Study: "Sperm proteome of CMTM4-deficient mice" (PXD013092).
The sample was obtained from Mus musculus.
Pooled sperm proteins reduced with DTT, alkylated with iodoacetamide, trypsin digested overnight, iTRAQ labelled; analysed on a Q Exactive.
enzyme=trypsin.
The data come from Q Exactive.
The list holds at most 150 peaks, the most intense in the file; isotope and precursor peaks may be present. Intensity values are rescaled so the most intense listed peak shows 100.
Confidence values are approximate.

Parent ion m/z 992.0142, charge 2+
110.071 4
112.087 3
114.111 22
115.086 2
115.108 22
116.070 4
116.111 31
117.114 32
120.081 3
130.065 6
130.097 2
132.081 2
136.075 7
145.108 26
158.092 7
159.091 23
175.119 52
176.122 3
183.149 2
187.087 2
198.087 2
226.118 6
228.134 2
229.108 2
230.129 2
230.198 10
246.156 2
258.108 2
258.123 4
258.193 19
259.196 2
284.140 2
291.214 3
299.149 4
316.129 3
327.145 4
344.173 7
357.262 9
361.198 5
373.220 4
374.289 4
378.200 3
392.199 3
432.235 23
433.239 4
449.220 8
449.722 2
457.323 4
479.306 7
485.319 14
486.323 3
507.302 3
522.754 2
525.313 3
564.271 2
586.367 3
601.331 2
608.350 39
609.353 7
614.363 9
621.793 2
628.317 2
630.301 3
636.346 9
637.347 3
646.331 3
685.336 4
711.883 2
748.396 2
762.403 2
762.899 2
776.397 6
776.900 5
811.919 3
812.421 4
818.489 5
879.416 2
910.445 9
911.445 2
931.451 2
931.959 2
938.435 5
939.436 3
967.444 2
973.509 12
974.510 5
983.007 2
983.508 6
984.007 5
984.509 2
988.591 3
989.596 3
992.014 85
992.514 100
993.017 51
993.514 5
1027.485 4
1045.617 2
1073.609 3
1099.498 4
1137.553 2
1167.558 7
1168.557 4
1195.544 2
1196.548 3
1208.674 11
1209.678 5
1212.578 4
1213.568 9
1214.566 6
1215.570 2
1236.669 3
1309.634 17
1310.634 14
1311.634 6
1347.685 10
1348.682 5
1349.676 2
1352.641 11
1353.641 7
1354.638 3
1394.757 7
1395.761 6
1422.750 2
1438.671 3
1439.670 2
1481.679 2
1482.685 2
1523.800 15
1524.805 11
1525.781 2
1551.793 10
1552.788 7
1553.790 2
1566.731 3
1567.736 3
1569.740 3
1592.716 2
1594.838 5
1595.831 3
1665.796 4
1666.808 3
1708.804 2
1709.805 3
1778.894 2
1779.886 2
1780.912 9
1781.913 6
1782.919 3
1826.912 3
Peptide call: [iTRAQ4plex]-IVQEPLGLGYWEAWR + a sodium ion in place of a proton (+21.982 Da) (site open)
Estimated confidence: 90%
Protein's organism: Mus musculus
Observed mass: 1982.014 Da
Interpreted peaks: imm R-NH3 at 112.087; tag reporter at 114.111; tag reporter at 115.108; tag reporter at 116.111; tag reporter at 117.114; imm Y at 136.075; tag ion at 145.108; y1-NH3 at 158.092; imm W at 159.091; y1 at 175.119; y1 13C at 176.122; internal GLG at 228.134; a1 at 230.198; b1 at 258.193; b1 13C at 259.196; y2-NH3 at 344.173; b2 at 357.262; y2 at 361.198; y3 at 432.235; y3 13C at 433.239; a3 at 457.323; b3 at 485.319; b3 13C at 486.323; internal PLGLGY at 601.331; a4 at 608.350; a4 13C at 609.353; b4 at 636.346; b4 13C at 637.347; y7 at 967.444; precursor-H2O++ at 983.007; precursor-NH3++ at 983.508; precursor-NH3++ 13C at 984.007; precursor-NH3++ 13C2 at 984.509; precursor++ at 992.014; precursor++ 13C at 992.514; precursor++ 13C2 at 993.017; precursor++ 13C3 at 993.514; a9 at 1045.617; b9 at 1073.609; y9 at 1137.553; a10 at 1208.674; a10 13C at 1209.678; b10 at 1236.669; y11 at 1347.685; y11 13C at 1348.682; y11 13C2 at 1349.676; a11 at 1394.757; a11 13C at 1395.761; b11 at 1422.750; y12-NH3 at 1481.679; y12-NH3 13C at 1482.685; a12 at 1523.800; a12 13C at 1524.805; b12 at 1551.793; b12 13C at 1552.788; b12 13C2 at 1553.790; y14-NH3 at 1708.804; y14-NH3 13C at 1709.805